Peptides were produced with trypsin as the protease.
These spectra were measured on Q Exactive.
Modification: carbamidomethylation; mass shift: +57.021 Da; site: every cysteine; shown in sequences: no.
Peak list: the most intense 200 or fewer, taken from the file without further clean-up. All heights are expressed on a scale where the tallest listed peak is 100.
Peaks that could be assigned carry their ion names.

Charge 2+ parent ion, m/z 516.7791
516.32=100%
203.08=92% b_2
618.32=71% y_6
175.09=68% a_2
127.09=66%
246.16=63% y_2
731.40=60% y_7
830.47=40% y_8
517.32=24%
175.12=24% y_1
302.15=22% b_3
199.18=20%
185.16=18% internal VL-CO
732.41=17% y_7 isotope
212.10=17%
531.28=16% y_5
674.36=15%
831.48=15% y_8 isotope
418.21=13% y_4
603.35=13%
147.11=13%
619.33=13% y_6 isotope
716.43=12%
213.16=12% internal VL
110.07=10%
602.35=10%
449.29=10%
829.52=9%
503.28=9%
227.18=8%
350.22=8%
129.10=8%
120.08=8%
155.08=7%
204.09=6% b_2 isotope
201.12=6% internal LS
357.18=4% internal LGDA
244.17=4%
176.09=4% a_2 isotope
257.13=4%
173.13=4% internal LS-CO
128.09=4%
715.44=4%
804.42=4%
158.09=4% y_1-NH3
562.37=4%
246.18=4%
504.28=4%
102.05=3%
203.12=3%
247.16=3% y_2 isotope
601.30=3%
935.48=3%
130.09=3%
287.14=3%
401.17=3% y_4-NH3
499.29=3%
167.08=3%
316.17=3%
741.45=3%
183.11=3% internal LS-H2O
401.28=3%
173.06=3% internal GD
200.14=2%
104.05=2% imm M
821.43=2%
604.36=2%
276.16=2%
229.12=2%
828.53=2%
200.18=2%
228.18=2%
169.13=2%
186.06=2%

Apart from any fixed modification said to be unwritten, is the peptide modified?
Nope.

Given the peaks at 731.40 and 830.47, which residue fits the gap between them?
The spacing of 99.07 matches valine (V), whose residue mass is 99.07.

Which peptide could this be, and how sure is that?
AMVLSLGDAR
ID confidence: almost certain, 99%
Another precursor seems to contribute: AMLLVEQVK, 2+, precursor 515.80. Ions: y_1 147.11, y_2 246.18, b_3 316.17, y_4 503.28, y_5 602.35, y_6 715.44